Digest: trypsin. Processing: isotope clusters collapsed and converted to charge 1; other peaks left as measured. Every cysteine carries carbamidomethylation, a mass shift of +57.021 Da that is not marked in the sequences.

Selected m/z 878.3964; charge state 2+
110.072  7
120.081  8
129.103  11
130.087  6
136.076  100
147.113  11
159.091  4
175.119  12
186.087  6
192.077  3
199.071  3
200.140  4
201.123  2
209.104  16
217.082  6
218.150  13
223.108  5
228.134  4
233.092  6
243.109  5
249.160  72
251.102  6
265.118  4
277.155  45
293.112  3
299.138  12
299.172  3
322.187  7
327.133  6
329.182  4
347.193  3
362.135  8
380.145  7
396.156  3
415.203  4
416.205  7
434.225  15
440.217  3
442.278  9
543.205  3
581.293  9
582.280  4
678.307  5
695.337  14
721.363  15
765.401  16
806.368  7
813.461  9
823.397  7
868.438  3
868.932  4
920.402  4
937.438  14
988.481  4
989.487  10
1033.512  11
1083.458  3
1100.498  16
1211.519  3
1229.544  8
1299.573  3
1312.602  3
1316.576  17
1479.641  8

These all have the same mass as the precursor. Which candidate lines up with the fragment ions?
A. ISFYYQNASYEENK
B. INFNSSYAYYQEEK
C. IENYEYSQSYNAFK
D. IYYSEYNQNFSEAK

D: IYYSEYNQNFSEAK. A count of matched b and y ions gives 2 for A, 2 for B, 1 for C and 14 for D.

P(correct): 0.99
Peak labels: immonium F at 120.081 | y1-H2O at 129.103 | y1-NH3 at 130.087 | immonium Y at 136.076 | y1 at 147.113 | int SE-H2O at 199.071 | y2-H2O at 200.140 | y2-NH3 at 201.123 | int SE at 217.082 | y2 at 218.150 | int YS-CO at 223.108 | int YS-H2O at 233.092 | int NQ at 243.109 | a2 at 249.160 | int YS at 251.102 | int EY-CO at 265.118 | b2 at 277.155 | int EY at 293.112 | int YY-CO at 299.138 | int YY at 327.133 | y3-H2O at 329.182 | y3 at 347.193 | int YSE-H2O at 362.135 | int YSE at 380.145 | y4 at 434.225 | b3 at 440.217 | int YYSE at 543.205 | y5 at 581.293 | y6-NH3 at 678.307 | y6 at 695.337 | y7-NH3 at 806.368 | y7 at 823.397 | y8 at 937.438 | y9 at 1100.498 | y10 at 1229.544 | y11 at 1316.576 | y12 at 1479.641